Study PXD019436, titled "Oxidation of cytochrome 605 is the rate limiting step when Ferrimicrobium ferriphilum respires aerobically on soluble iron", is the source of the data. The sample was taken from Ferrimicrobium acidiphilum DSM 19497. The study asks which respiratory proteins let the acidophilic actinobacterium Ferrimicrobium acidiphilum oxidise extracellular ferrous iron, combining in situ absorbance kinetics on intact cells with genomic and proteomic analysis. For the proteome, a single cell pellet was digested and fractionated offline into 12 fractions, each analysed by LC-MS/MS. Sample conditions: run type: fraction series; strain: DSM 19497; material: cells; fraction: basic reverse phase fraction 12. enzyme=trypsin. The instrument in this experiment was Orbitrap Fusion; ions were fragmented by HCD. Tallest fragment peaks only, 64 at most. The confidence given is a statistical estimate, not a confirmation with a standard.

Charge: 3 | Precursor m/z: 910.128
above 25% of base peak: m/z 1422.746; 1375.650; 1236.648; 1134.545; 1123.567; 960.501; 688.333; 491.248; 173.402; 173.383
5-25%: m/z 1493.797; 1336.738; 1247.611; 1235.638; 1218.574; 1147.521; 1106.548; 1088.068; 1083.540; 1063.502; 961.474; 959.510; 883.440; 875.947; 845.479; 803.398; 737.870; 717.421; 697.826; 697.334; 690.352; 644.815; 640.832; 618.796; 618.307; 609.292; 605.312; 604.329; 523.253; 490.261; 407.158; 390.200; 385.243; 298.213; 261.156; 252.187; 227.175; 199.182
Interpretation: LIAYNDQSSAATASVLYN(+0.98)QLITQ(+0.98)NK [80%]; or LIAYNDQSSAATASVLYNQ(+0.98)LITQ(+0.98)NK [15%]
Taxon: Ferrimicrobium acidiphilum
Precursor neutral mass: 2727.362 Da
Peaks accounted for, taking the likeliest candidate: y2 = 261.156; y3 = 390.200; y4 = 491.248; y5 = 604.329; y6 = 717.421; y7 = 845.479; y8 = 960.501; y9 = 1123.567; y10 = 1236.648; y12 = 1422.746; y13 = 1493.797; b2 = 227.175; b3 = 298.213; b6 = 690.352; b10 = 1063.502; b11 = 1134.545; y9-NH3 = 1106.548; b12-NH3 = 1218.574; b14-H2O = 1375.650; a2 = 199.182; internal-YN(+0.98)Q = 407.158